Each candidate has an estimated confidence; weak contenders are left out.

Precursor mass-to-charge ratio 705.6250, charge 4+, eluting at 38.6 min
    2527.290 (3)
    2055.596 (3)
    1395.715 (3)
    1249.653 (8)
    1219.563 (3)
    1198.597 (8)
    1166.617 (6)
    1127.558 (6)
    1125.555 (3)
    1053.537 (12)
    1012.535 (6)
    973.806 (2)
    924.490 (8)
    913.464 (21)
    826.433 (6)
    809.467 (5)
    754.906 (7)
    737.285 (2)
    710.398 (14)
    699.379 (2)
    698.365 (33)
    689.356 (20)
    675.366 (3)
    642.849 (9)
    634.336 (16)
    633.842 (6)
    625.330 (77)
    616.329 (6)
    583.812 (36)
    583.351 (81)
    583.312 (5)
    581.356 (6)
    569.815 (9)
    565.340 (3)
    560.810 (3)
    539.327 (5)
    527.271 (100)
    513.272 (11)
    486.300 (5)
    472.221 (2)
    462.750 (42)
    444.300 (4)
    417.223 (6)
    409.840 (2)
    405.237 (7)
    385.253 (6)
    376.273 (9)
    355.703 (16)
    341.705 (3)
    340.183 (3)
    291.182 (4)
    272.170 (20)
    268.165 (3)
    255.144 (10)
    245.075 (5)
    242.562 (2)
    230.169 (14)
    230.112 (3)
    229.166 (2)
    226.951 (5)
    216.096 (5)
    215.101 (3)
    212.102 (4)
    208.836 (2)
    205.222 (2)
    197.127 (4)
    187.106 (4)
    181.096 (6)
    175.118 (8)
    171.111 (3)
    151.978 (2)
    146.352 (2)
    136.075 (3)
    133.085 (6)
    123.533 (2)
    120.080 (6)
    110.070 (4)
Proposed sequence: (tmt)-ITHEVDELTQIIADVSQDPTLPR
Certainty: 99%
Modifications: a TMT 6/10/11-plex tag on the N-terminus
Theoretical neutral mass: 2818.4915 Da
Share of listed intensity explained: 81%
Measured neutral mass: 2818.471 Da
Residues the ladder does not order: I1-T2, Q17-D18
Identified fragments: 175.118: y1 | 272.170: y2 | 385.253: y3 | 486.300: y4 | 583.351: y5 | 826.433: y7 | 913.464: y8 | 1012.535: y9 | 1127.558: y10 | 1198.597: y11 | 444.300: b2 | 581.356: b3 | 291.182: b3^2 | 710.398: b4 | 355.703: b4^2 | 809.467: b5 | 405.237: b5^2 | 924.490: b6 | 462.750: b6^2 | 1053.537: b7 | 527.271: b7^2 | 1166.617: b8 | 583.812: b8^2 | 634.336: b9^2 | 1395.715: b10 | 698.365: b10^2 | 754.906: b11^2 | 255.144: y2-17 | 565.340: y5-18 | 1249.653: b9-18 | 625.330: b9-18^2 | 689.356: b10-18^2 | 187.106: VS internal | 212.102: TQ-18 internal | 215.101: VD internal | 216.096: SQ internal | 230.112: TQ internal | 245.075: DE internal | 110.070: H immonium | 230.169: whole tag

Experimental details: The digestion used trypsin. Fragmentation technique: HCD.